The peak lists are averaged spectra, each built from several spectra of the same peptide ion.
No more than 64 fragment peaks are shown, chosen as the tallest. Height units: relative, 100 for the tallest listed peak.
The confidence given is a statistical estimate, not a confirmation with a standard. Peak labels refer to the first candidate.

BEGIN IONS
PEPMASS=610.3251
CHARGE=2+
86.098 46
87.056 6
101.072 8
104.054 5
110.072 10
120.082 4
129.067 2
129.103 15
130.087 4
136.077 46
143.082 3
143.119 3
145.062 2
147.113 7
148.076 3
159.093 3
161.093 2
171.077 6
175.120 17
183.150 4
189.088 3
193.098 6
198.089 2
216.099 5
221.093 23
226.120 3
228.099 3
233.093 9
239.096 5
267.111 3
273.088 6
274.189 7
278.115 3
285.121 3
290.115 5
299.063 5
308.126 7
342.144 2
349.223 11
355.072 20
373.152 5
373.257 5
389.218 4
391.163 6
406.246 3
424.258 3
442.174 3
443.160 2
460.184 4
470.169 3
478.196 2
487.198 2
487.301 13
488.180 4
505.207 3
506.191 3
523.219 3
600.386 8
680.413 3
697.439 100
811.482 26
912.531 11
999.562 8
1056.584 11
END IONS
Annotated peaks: y1 = 175.120, y2 = 274.189, y3 = 373.257, y4 = 487.301, y5 = 600.386, y6 = 697.439, y6++ = 349.223, y7 = 811.482, y7++ = 406.246, y8 = 912.531, y9 = 999.562, y10 = 1056.584, b2 = 221.093, b3 = 308.126, b5 = 523.219, y6-NH3 = 680.413, b3-H2O = 290.115, b4-H2O = 391.163, b5-H2O = 505.207, b5-NH3 = 506.191, a2 = 193.098, GS internal = 145.062, ST-CO internal = 161.093, ST-H2O internal = 171.077, ST internal = 189.088, TN-H2O internal = 198.089, TN internal = 216.099, PINV internal = 424.258, imm. L/I = 86.098, imm. N = 87.056, imm. Y = 136.077
Putative peptide: YGSTNPINVVR
Certainty: confident
Mods: none; Monoisotopic mass: 1218.6357 Da; Cleavages seen: 10 of 10; From protein: Small ribosomal subunit protein uS5 (rpsE, P0A7W1); Location: 128-138; Order not fixed by the main ion series: none

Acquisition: Sample source (organism): Escherichia coli. Fragmentation mode: HCD.